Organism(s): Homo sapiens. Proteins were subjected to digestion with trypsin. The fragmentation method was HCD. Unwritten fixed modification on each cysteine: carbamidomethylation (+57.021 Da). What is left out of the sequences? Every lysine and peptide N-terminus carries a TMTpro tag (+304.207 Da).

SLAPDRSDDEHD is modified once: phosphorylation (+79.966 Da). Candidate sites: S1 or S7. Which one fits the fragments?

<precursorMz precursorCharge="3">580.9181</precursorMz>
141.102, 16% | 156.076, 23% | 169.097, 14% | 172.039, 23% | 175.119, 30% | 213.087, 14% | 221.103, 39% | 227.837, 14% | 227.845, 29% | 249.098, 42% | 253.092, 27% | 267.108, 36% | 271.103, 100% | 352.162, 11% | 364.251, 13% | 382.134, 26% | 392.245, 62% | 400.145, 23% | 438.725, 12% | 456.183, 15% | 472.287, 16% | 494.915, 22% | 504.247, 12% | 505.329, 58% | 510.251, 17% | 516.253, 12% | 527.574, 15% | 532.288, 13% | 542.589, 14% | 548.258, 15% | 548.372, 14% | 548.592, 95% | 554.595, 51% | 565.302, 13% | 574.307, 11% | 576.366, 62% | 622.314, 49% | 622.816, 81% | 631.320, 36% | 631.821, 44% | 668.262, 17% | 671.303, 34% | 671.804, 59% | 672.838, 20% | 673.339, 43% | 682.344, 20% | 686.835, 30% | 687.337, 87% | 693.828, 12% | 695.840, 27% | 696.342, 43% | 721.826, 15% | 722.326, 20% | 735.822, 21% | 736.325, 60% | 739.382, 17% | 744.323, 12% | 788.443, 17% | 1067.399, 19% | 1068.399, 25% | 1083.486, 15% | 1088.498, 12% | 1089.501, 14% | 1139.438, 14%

The fragment evidence, b1 at 392.245, b2 at 505.329 and b3 at 576.366, agrees with S7 but not with S1. Position of the modification: S7. Written out: SLAPDRS[Phospho]DDEHD.

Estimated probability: 99%
Assignments: 253.092 (y2-H2O); 271.103 (y2); 364.251 (a1); 382.134 (y3-H2O); 392.245 (b1); 400.145 (y3); 505.329 (b2); 548.258 (parent-H3PO4+++); 548.372 (a3); 576.366 (b3); 622.314 (b9-H3PO4++); 671.303 (b9++); 686.835 (b10-H3PO4++); 735.822 (b10++); 788.443 (b5); 1067.399 (y9-H3PO4); 1068.399 (y9-H3PO4 isotope)